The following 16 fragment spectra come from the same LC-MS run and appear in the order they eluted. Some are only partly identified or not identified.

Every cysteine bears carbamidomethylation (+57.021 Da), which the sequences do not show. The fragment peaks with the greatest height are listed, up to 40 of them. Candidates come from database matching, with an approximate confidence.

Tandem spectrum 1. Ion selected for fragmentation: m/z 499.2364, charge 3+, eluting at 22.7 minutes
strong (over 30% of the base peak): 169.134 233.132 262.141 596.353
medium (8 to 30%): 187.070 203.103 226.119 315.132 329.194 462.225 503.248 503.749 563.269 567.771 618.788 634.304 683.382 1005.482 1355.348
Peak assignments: 262.141 = y2, 462.225 = y4, 563.269 = y5, 634.304 = y6, 1005.482 = y10, 503.248 = y10^2, 567.771 = y11^2, 233.132 = a2
Potential peptides:
1. M(ox)ITEAGDKATAEDK - 90%
PTMs: oxidation on M1; Precursor neutral mass: 1494.687 Da; Order not shown by the fragments: M1-T3, A5-K8, A11-E12, D13-K14

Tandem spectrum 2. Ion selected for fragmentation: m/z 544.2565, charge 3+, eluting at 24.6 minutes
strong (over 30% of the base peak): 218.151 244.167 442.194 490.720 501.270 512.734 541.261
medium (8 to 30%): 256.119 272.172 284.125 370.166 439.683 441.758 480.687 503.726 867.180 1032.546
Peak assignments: 218.151 = y2, 501.270 = y5, 284.125 = internal PAD
Potential peptides:
1. IGDHM(ox)DIGM(ox)KPADAK - 60%
Precursor neutral mass: 1629.748 Da

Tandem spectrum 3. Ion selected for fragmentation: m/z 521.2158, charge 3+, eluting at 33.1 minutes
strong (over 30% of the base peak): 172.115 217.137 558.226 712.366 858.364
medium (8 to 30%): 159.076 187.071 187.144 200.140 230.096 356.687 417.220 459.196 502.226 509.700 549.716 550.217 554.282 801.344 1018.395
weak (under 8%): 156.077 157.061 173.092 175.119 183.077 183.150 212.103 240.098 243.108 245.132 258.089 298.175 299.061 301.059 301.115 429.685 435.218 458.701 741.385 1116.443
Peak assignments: 175.119 = y1, 417.220 = y4, 554.282 = y5, 801.344 = y7, 858.364 = y8, 429.685 = y8^2, 1018.395 = y9, 509.700 = y9^2, 558.226 = y10^2, 245.132 = b2, 549.716 = y10-NH3^2, 217.137 = a2, 230.096 = internal PC-CO, 243.108 = internal GQG, 258.089 = internal PC
Potential peptides:
1. MISDPCGSCHGQGR - 99%
PTMs: only the fixed ones; Precursor neutral mass: 1560.626 Da; Order not shown by the fragments: M1-I2, S3-D4, S8-C9, G11-G13

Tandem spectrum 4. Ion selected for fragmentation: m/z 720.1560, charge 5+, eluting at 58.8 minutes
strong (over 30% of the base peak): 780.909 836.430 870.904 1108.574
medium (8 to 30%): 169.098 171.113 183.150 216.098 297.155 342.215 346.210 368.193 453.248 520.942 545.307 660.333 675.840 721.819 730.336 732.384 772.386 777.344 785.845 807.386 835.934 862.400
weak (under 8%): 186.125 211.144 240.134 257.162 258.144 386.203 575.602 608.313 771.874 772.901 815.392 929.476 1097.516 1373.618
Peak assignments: 346.210 = y3, 545.307 = y5, 660.333 = y6, 1108.574 = y10, 675.840 = y12^2, 732.384 = y13^2, 780.909 = y14^2, 520.942 = y14^3, 171.113 = b2, 386.203 = b4, 1373.618 = b12, 870.904 = b16^2, 258.144 = y2-NH3, 835.934 = y15-H2O^2, 836.430 = y15-NH3^2, 368.193 = b4-H2O, 862.400 = b16-NH3^2, 257.162 = a3, 169.098 = internal PA, 183.150 = internal PL-CO, 211.144 = internal PL, 216.098 = internal NT, 240.134 = internal PAA, 297.155 = internal QPA, 453.248 = internal QPLN
Potential peptides:
1. AVNTEEDDKKDQPAAQPAQPLNQPHTIDAQAQK - 90%
PTMs: none; Precursor neutral mass: 3595.744 Da; Order not shown by the fragments: A1-V2, N3-T4, E5-Q12, P13-Q16, P17-Q19, N22-Q23, P24-I27, A29-Q30, A31-K33

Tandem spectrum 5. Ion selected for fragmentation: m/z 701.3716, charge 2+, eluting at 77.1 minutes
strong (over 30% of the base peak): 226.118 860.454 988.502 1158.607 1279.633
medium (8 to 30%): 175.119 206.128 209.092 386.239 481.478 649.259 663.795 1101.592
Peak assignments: 175.119 = y1, 860.454 = y8, 988.502 = y9, 1101.592 = y10, 1158.607 = y11, 226.118 = b2-H2O
Potential peptides:
1. DKGLQAEDVIASR - 90%
PTMs: none; Precursor neutral mass: 1400.729 Da; Order not shown by the fragments: D1-K2, A6-S12

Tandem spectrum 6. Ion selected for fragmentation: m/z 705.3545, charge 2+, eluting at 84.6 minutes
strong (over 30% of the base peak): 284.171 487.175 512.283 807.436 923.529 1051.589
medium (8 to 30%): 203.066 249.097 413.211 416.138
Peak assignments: 284.171 = y2, 413.211 = y3, 512.283 = y4, 923.529 = y8, 1051.589 = y10, 416.138 = b4, 487.175 = b5, 807.436 = y7-NH3, 203.066 = a2
Potential peptides:
1. DDQGAVQAIVEHK - 99%
PTMs: none; Precursor neutral mass: 1408.694 Da; Order not shown by the fragments: D1-Q3, V6-I9, H12-K13

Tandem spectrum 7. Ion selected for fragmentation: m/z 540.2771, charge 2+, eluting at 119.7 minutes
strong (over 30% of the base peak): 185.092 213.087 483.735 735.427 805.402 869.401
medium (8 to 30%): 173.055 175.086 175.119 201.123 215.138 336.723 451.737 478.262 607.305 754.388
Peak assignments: 478.262 = y4, 607.305 = y5, 754.388 = y6, 869.401 = y7, 483.735 = y8^2, 805.402 = y7-CH4SO, 185.092 = internal PD-CO, 213.087 = internal PD
Potential peptides:
1. LPDFEAM(ox)LK - 99%
PTMs: oxidation on M7; Precursor neutral mass: 1078.540 Da; Order not shown by the fragments: A6-K9

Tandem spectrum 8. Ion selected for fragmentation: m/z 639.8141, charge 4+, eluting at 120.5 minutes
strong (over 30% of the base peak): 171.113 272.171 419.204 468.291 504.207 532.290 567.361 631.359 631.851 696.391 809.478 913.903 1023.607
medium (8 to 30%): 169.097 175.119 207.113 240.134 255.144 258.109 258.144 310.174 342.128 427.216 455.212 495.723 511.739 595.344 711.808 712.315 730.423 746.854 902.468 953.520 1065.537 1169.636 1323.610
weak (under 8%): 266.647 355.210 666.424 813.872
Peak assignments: 175.119 = y1, 272.171 = y2, 419.204 = y3, 532.290 = y4, 266.647 = y4^2, 631.359 = y5, 730.423 = y6, 902.468 = y8, 1065.537 = y9, 171.113 = b2, 258.144 = b3, 1323.610 = b12, 913.903 = b17^2, 255.144 = y2-NH3, 355.210 = y3-CH4SO, 468.291 = y4-CH4SO, 567.361 = y5-CH4SO, 666.424 = y6-CH4SO, 1169.636 = y11-CH4SO, 240.134 = b3-H2O, 504.207 = internal PAYGD
Potential peptides:
1. VASFPAHTPDHYPAYGDVVLM(ox)PR - 99%
PTMs: oxidation on M21; Precursor neutral mass: 2555.227 Da; Order not shown by the fragments: V1-A2, F4-Y12, P13-A14, G16-D17

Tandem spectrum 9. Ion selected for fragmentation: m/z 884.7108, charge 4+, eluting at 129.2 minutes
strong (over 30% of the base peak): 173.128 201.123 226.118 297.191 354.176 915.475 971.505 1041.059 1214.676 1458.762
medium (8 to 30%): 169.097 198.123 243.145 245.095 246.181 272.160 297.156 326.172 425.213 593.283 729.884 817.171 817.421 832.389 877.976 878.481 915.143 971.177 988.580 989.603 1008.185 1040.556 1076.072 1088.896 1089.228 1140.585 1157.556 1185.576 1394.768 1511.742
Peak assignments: 246.181 = y2, 988.580 = y9, 1214.676 = y11, 1458.762 = y13, 729.884 = y13^2, 877.976 = y16^2, 1040.556 = y19^2, 1076.072 = y20^2, 915.143 = y25^3, 971.177 = y27^3, 1088.896 = y30^3, 201.123 = b2, 272.160 = b3, 1394.768 = y13-CH4SO, 173.128 = a2, 169.097 = internal AP, 198.123 = internal PQ-CO, 226.118 = internal PQ, 245.095 = internal PM(ox), 297.156 = internal APQ, 297.191 = internal PAK, 326.172 = internal PVE, 354.176 = internal PQQ, 425.213 = internal APQQ, 878.481 = y16^2 M+1, 915.475 = y25^3 M+1, 971.505 = y27^3 M+1, 1041.059 = y19^2 M+1, 1089.228 = y30^3 M+1
Potential peptides:
1. TVAPQQPAPQHTEAPVEPAKPM(ox)PEPSLFQGLVK - 90%
PTMs: oxidation on M22; Precursor neutral mass: 3534.814 Da; Order not shown by the fragments: T1-V2, P4-Q6, P7-A8, P9-E13, P15-E17, P18-K20, P21-M22, P23-E24, P25-L31, V32-K33

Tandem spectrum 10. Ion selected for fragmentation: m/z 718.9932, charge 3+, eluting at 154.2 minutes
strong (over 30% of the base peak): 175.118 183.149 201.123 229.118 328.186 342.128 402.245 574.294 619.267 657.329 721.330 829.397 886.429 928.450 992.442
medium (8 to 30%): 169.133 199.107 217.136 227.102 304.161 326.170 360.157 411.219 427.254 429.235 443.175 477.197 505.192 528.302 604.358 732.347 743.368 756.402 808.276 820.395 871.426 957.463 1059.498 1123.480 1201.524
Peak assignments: 175.118 = y1, 402.245 = y3, 574.294 = y5, 721.330 = y6, 820.395 = y7, 992.442 = y9, 1123.480 = y10, 229.118 = b2, 328.186 = b3, 427.254 = b4, 528.302 = b5, 657.329 = y6-CH4SO, 756.402 = y7-CH4SO, 871.426 = y8-CH4SO, 928.450 = y9-CH4SO, 201.123 = a2, 199.107 = internal TP, 227.102 = internal PE, 342.128 = internal PED, 429.235 = internal EVVT, 443.175 = internal TPED, 505.192 = internal PEDY
Potential peptides:
1. VEVVTPEDYMGDVM(ox)GDLNR - 99%
PTMs: oxidation on M14; Precursor neutral mass: 2153.958 Da; Order not shown by the fragments: V1-E2, P6-Y9, G11-D12, G15-D16, L17-N18
Likely co-fragmented peptide: IMDVLGNPIDEAGPIGEEER (3+, m/z 718.68): 304.161 = y2, 360.157 = b3, 619.267 = y5, 732.347 = y6, 743.368 = b7, 829.397 = y7, 886.429 = y8, 957.463 = y9, 1201.524 = y11

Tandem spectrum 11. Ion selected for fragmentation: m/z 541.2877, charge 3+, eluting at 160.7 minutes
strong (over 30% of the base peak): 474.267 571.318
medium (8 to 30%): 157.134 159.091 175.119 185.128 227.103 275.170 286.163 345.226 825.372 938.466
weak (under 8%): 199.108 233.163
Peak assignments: 175.119 = y1, 345.226 = y3, 474.267 = y4, 571.318 = y5, 286.163 = y5^2, 825.372 = b7, 938.466 = b8, 157.134 = internal AL-CO, 185.128 = internal AL, 199.108 = internal PE-CO, 227.103 = internal PE, 159.091 = imm W
Potential peptides:
1. WALHEMGLIPEGIR - 90%
PTMs: none; Precursor neutral mass: 1620.841 Da; Order not shown by the fragments: W1-G7, G12-I13

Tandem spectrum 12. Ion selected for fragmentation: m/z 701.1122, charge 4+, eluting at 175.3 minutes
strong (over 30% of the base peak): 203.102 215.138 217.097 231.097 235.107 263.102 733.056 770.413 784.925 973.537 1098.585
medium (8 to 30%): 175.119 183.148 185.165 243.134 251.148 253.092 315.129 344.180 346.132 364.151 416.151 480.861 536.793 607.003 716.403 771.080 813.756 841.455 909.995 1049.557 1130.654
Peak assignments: 1130.654 = y9, 716.403 = y12^2, 784.925 = y13^2, 909.995 = y15^2, 607.003 = y15^3, 1098.585 = y18^2, 770.413 = y19^3, 263.102 = b2, 364.151 = b3, 235.107 = a2, 344.180 = internal TEI
Potential peptides:
1. FDTEIVYDHIHTAELQQRPFTLK - 90%
PTMs: none; Precursor neutral mass: 2800.420 Da; Order not shown by the fragments: F1-D2, V6-D8, H9-I10, T12-E14, L15-K23

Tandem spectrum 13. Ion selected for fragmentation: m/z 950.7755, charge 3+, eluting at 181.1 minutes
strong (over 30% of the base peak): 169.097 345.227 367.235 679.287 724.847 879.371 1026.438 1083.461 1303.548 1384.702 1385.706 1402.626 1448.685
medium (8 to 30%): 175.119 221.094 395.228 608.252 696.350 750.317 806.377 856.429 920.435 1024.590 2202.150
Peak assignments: 175.119 = y1, 806.377 = y6, 920.435 = y7, 1448.685 = y12, 724.847 = y12^2, 608.252 = b5, 679.287 = b6, 750.317 = b7, 879.371 = b8, 1026.438 = b9, 1083.461 = b10, 1303.548 = b12, 1402.626 = b13, 856.429 = y7-CH4SO, 1384.702 = y12-CH4SO, 169.097 = internal PA, 221.094 = internal GY, 1385.706 = y12-CH4SO M+1
Potential peptides:
1. (pyro)-QMLDHAAEFGYGVPAFNVNNLEQM(ox)R - 90%
PTMs: cyclisation to pyroglutamate on the N-terminus and oxidation on M24; Precursor neutral mass: 2849.305 Da; Order not shown by the fragments: Q1-H5, Y11-G12, P14-V18, N20-M24

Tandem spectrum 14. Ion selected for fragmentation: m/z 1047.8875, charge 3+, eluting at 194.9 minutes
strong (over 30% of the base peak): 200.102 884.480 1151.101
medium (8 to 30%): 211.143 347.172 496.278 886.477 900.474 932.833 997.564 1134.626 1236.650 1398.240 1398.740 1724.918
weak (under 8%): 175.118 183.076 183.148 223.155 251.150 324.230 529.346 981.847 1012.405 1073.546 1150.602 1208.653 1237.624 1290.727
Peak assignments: 175.118 = y1, 529.346 = y5, 884.480 = y8, 997.564 = y9, 1134.626 = y10, 1290.727 = y12, 1150.602 = y21^2, 1236.650 = y23^2, 1398.240 = y26^2, 200.102 = b2, 347.172 = b3, 183.076 = b2-NH3, 183.148 = internal PL-CO, 211.143 = internal PL, 223.155 = internal HI-CO, 251.150 = internal HI, 324.230 = internal PLI, 496.278 = internal PLIGD, 1398.740 = y26^2 M+1
Potential peptides:
1. AQFPLIGDPTHQLTNAFGVHIPEEGLALR - 90%
PTMs: none; Precursor neutral mass: 3140.641 Da; Order not shown by the fragments: A1-Q2, P4-I6, G7-D8, P9-F17, G18-V19, P22-E24, G25-L28

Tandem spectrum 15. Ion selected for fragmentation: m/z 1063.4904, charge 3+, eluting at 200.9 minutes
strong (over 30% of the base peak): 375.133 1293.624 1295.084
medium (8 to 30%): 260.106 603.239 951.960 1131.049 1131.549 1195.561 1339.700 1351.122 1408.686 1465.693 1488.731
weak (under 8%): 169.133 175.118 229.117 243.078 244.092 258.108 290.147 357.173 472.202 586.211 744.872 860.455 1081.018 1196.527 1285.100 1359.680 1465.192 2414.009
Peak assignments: 175.118 = y1, 290.147 = y2, 1488.731 = y13, 744.872 = y13^2, 951.960 = y16^2, 1131.049 = y19^2, 1195.561 = y20^2, 1293.624 = y22^2, 1351.122 = y23^2, 1465.192 = y25^2, 260.106 = b2, 375.133 = b3, 603.239 = b5, 1285.100 = y22-NH3^2, 243.078 = b2-NH3, 586.211 = b5-NH3, 229.117 = internal DL, 244.092 = internal QD, 258.108 = internal QE, 472.202 = internal QDLD, 1131.549 = y19^2 M+1, 1465.693 = y25^2 M+1
Potential peptides:
1. MQDLDPVETQEWLDALESVLDREGEDR - 90%
PTMs: none; Precursor neutral mass: 3187.449 Da; Order not shown by the fragments: M1-Q2, P6-V7, T9-E11, W12-D14, A15-E25

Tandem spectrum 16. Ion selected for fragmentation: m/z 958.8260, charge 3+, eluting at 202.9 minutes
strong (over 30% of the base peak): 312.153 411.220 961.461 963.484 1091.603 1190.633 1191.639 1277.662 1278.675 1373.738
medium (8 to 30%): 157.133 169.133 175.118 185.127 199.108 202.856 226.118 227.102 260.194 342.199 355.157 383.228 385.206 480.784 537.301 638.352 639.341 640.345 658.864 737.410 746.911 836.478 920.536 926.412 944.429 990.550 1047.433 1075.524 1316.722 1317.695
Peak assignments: 260.194 = y2, 990.550 = y9, 1091.603 = y10, 1316.722 = y12, 658.864 = y12^2, 1373.738 = y13, 185.127 = b2, 385.206 = b4, 1047.433 = b10, 537.301 = b6-H2O, 157.133 = a2, 342.199 = internal ILD
Potential peptides:
1. AIAEVADDDM(ox)ILDIGPQTAAQFAELLK - 90%
PTMs: oxidation on M10; Precursor neutral mass: 2873.456 Da; Order not shown by the fragments: A1-I2, A3-E4, V5-M10, I11-I14, P16-Q17, A19-L25, L26-K27

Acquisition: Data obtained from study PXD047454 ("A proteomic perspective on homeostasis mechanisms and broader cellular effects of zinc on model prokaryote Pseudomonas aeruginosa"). Species sampled: Pseudomonas aeruginosa PAO1. Conditions of this sample: material: cells; medium: M9 minimal medium; time: 16 h (mid-log phase). The digestion used trypsin. Run on Q Exactive.